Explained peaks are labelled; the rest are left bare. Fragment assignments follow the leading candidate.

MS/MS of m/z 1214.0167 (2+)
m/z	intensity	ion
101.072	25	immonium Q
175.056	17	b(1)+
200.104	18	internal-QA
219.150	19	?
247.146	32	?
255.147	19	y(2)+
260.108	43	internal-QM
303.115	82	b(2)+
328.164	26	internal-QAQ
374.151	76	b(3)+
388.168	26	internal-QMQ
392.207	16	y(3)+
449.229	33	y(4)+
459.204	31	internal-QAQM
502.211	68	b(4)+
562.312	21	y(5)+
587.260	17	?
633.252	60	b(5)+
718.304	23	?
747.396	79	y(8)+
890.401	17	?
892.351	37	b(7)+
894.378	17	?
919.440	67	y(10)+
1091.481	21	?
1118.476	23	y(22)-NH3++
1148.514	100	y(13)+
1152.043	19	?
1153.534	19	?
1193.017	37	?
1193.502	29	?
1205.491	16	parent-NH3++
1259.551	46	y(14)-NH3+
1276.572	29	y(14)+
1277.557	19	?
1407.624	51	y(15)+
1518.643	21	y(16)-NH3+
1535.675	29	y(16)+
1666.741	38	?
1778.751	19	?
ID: (carb)-MQAQMQMQMQGGDGDGGALGHHV
Reliability: high, 99%
Theoretical neutral mass: 2425.9984 Da | Intensity explained: 76% | Bond coverage: 15 of 22 | Source protein: Septin-2 (SEPTIN2, Q15019) | Residues whose order the peaks leave open: Q6-M7, G11-D13, G14-D15, G16-A18, H22-V23

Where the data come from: This one is from Homo sapiens. The sample: extract: whole proteome; method: triplex SILAC (light/medium/heavy), basic reversed-phase fractionation, Q Exactive; silac mix: light DMSO, medium lenalidomide 1 uM, heavy lenalidomide 10 uM; fraction: 23. The method of fragmentation was HCD.